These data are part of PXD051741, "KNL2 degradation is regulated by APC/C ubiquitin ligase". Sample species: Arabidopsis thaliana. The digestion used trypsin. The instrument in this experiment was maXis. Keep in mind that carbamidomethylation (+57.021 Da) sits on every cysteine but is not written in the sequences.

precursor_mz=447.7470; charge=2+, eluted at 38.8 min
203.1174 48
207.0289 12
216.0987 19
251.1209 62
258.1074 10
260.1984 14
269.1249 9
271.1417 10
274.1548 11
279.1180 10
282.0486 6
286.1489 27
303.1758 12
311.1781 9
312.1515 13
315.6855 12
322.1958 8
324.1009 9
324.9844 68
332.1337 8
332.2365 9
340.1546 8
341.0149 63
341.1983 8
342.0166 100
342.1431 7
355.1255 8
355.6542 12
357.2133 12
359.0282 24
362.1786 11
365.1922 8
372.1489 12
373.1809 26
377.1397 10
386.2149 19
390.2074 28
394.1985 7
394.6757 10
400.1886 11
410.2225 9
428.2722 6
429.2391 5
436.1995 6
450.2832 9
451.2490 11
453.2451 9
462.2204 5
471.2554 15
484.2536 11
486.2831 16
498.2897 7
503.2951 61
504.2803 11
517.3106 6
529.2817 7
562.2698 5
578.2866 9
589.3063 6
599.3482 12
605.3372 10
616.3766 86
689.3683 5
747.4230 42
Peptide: FMLLSQR
Reliability: 99%
Runners-up: nothing close
PTMs: none
Formula: C40H67N11O10S
Error: +0.2 ppm
Cleavages seen: 5 of 6
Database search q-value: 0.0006
Observed mass: 893.479 Da
Order not shown by the fragments: Q6-R7
Fragment ions: y5 at 616.3766, a2 at 251.1209, y4 at 503.2951, y6 at 747.4230, y3 at 390.2074, y2-17 at 286.1489, y3-17 at 373.1809, y2 at 303.1758, y5-17 at 599.3482, b2 at 279.1180